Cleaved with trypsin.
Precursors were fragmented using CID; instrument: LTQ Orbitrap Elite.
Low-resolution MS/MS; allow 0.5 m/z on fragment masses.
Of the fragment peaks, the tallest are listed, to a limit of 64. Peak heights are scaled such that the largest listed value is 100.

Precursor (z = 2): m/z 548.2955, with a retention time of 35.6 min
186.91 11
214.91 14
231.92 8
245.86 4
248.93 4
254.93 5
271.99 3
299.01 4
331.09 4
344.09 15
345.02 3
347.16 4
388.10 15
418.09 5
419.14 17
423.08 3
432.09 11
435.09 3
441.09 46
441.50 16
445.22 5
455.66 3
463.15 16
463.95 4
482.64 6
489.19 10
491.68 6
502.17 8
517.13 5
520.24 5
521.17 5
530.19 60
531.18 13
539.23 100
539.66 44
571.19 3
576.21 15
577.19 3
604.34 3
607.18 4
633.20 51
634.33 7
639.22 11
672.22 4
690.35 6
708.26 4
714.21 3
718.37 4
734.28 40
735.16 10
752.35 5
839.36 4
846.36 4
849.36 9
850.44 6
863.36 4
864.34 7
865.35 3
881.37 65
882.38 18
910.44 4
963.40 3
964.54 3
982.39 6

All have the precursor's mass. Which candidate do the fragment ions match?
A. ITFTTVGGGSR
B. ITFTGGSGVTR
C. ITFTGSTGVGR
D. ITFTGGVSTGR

Candidate C, ITFTGSTGVGR. Ion matches (b and y): 8 for A, 12 for B, 17 for C and 13 for D.

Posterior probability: 90%
Fragment annotation: a2 186.91, b2 214.91, y2 231.92, y3 331.09, b3-H2O 344.09, y4 388.10, y9-H2O(2+) 432.09, a4 435.09, y9(2+) 441.09, b4-H2O 445.22, b4 463.15, b4 M+1 463.95, y5 489.19, y10(2+) 491.68, b5-H2O 502.17, b5 520.24, p-H2O(2+) 539.23, y6 576.21, y6 M+1 577.19, b6 607.18, y7 633.20, y7 M+1 634.33, b7 708.26, y8 734.28, y8 M+1 735.16, b9-H2O 846.36, y9-H2O 863.36, y9 881.37, y9 M+1 882.38, y10 982.39